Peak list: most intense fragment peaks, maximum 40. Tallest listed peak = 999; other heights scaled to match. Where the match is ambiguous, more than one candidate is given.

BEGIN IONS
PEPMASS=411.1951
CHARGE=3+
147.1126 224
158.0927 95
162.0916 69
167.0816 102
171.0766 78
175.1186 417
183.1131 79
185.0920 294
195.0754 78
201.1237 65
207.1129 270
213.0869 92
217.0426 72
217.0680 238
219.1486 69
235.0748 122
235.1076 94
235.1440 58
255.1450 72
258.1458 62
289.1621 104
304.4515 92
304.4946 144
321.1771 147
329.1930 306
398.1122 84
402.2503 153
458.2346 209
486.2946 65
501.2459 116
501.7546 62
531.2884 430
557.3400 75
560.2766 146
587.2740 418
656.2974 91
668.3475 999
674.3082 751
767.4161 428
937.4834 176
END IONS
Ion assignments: 175.1186 y1 +R; 289.1621 y2 +N; 402.2503 y3 +L; 531.2884 y4 +E; 668.3475 y5 +H; 767.4161 y6 +V; 501.2459 y8(2+) +SM[Oxidation]; 158.0927 y1-NH3; 937.4834 y8-CH4SO; 213.0869 b2-H2O
Leading candidate: ETSM[Oxidation]VHELNR (prob. 0.99)
Modifications: oxidation on M4 | Calculated mass: 1230.5663 Da | Matched intensity: 39% | Cleavages seen: 7 of 9 | Protein: Protein transport protein Sec61 subunit alpha isoform 1 (SEC61A1, P61619) | Observed mass: 1230.563 Da | Order taken from the database: E1-T2, S3-M4

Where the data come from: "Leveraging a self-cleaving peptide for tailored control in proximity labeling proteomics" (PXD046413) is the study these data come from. The sample is from Homo sapiens. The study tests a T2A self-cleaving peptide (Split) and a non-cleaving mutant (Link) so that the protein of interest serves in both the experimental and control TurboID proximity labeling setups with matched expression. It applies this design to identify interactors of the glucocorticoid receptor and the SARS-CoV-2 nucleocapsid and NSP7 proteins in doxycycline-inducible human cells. The peptides come from proteins digested with trypsin. Mass spectrometer used: Q Exactive HF. Peaks come from MaxQuant's processed lists, in which most multiply charged fragments are given as 1+.